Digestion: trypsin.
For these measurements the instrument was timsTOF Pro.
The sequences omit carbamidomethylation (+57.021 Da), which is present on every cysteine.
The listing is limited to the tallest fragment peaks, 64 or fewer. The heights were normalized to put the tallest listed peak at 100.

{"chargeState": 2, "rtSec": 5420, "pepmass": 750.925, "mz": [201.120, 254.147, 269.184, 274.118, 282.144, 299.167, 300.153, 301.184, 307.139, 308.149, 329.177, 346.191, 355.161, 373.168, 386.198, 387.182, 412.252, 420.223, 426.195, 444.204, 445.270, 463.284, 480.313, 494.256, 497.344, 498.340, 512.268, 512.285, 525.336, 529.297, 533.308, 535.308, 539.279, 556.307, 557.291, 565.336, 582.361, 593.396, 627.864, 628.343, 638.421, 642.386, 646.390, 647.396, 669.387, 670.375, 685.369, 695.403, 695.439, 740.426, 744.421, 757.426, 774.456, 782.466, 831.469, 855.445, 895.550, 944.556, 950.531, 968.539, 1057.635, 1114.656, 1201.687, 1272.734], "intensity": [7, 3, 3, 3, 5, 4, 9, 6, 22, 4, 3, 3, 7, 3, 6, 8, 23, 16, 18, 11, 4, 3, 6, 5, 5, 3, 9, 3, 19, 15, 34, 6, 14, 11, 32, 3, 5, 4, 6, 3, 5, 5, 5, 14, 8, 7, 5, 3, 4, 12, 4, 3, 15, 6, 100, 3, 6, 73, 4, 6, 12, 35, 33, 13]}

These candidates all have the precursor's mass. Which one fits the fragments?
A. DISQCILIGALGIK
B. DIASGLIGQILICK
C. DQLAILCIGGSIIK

B

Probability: 0.99
Peak annotations:
mz,ion
201.120,a2
274.118,int. IC
282.144,b3-H2O
299.167,int. IGQ
300.153,b3
307.139,y2
329.177,int. IASG
387.182,b4
412.252,int. LIGQ
420.223,y3
426.195,b5-H2O
444.204,b5
529.297,a6
533.308,y4
539.279,b6-H2O
557.291,b6
627.864,y12-H2O^2
628.343,y12-NH3^2
646.390,y5
670.375,b7
757.426,y6-NH3
774.456,y6
831.469,y7
855.445,b9
944.556,y8
950.531,b10-H2O
968.539,b10
1057.635,y9
1114.656,y10
1201.687,y11
1272.734,y12